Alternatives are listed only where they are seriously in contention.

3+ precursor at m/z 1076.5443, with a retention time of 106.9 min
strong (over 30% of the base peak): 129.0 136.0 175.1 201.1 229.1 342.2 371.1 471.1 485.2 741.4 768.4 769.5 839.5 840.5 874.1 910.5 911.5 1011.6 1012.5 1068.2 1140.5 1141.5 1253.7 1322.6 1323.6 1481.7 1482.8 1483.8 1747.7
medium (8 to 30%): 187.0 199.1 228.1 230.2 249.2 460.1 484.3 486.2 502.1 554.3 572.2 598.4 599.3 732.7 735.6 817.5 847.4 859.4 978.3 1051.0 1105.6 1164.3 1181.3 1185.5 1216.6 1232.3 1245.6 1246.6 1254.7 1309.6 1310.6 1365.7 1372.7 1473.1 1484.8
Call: YPHLPYQFQASEN(deam)GLPMIETAAGLLNPVR, 80% or YPHLPYQFQ(deam)ASENGLPMIETAAGLLNPVR, 10% or YPHLPYQ(deam)FQASENGLPMIETAAGLLNPVR, 10%
Measured neutral mass: 3226.611 Da
Identified fragments (first sequence): 1481.7 y14+; 741.4 y14++; 839.5 y8+; 1011.6 y10+; 1140.5 y11+; 768.4 y7+; 1141.5 y11+ M+1; 910.5 y9+; 136.0 Y immonium; 840.5 y8+ M+1; 485.2 y4+; 1253.7 y12+; 175.1 y1+; 371.1 y3+; 874.1 b15++; 1254.7 y12+ M+1; 598.4 y5+; 1245.6 b10+; 1310.6 y24++; 817.5 b14++ or y16-H2O++

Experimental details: Digestion was done with trypsin. The fragmentation method was HCD, and the measurements were made on Orbitrap Fusion. The fragment scans are low resolution (about ±0.5 m/z).